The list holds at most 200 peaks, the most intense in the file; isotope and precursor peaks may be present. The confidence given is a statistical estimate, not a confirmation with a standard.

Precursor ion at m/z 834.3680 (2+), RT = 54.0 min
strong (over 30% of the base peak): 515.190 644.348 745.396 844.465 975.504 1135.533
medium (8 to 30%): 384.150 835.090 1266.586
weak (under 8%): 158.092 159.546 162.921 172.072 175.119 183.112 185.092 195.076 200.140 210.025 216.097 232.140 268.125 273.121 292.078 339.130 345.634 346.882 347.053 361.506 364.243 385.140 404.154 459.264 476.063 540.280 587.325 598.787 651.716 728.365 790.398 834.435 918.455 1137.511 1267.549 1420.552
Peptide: ETGNMC[Carbamidomethyl]MVTGGANLGR, 0.99
PTMs: carbamidomethylation on C6 | Formula: C64H110N22O24S3 | Calculated mass: 1666.7225 Da | Explained intensity: 77% | Cleavages seen: 10 of 15 | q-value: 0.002 | Neutral mass: 1666.721 Da | Cleavage: one end was not made by the enzyme | Residues the ladder does not order: E1-N4, G11-A12, N13-L14
Fragment annotation:
m/z 158.092: y1-NH3+
m/z 172.072: internal-GN
m/z 175.119: y1+
m/z 216.097: internal-TGG
m/z 232.140: y2+
m/z 273.121: internal-TGN
m/z 292.078: internal-MC[Carbamidomethyl]
m/z 384.150: b4-H2O+
m/z 385.140: b4-NH3+
m/z 459.264: y4+
m/z 515.190: b5-H2O+
m/z 587.325: y6+
m/z 644.348: y7+
m/z 728.365: y8-NH3+
m/z 745.396: y8+
m/z 844.465: y9+
m/z 975.504: y10+
m/z 1135.533: y11+
m/z 1266.586: y12+

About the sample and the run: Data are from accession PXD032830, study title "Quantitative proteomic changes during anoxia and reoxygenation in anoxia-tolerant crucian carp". The study asks how the proteome of the anoxia-tolerant crucian carp responds to anoxia and reoxygenation. Brain, heart and liver from fish kept in normoxia, five days of anoxia, or five days of anoxia plus one day of reoxygenation (six fish per group) were analysed by label-free proteomics. Recorded for this sample: organism: Carassius carassius. Protein cleavage by trypsin. Instrument: Q Exactive.